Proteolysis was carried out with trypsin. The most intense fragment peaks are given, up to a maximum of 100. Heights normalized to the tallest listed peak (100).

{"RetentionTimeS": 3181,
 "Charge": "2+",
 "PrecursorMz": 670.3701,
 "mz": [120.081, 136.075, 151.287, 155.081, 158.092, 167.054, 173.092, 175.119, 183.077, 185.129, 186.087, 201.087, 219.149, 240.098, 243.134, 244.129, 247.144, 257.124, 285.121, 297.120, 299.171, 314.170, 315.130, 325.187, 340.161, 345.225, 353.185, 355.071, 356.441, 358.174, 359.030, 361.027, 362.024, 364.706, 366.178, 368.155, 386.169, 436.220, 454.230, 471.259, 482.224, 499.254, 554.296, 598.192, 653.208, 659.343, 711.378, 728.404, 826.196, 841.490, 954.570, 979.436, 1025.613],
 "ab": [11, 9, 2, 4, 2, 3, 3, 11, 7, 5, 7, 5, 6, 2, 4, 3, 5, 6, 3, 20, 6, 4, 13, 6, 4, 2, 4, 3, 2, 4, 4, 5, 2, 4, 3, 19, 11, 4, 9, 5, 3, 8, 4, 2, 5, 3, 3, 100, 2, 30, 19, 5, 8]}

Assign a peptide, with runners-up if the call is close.
- EANALLPGQTGIR	0.99

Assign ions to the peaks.
* 728.404 = y(7)
* 841.490 = y(8)
* 297.120 = b(3)-H2O
* 954.570 = y(9)
* 368.155 = b(4)-H2O
* 315.130 = b(3)
* 175.119 = y(1)
* 386.169 = b(4)
* 1025.613 = y(10)
* 499.254 = b(5)
* 183.077 = b(2)-H2O
* 186.087 = AN internal
* 299.171 = NAL internal
* 257.124 = ANA internal
* 471.259 = a(5)
* 185.129 = AL internal
* 201.087 = b(2)
* 358.174 = a(4)
* 364.706 = y(7)++
* 554.296 = PGQTGI internal
* 155.081 = PG internal
* 711.378 = y(7)-NH3
* 173.092 = a(2)
* 482.224 = b(5)-NH3
* 345.225 = y(3)
* 158.092 = y(1)-NH3

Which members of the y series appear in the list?
y1, y3, y7, y8, y9 and y10.

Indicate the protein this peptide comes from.
Villin-1 (PTSG_03104, F2U488, Salpingoeca rosetta), residues 251 to 263.

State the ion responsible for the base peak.
m/z 728.404 represents y(7), namely the last 7 residues (PGQTGIR), charge 1+.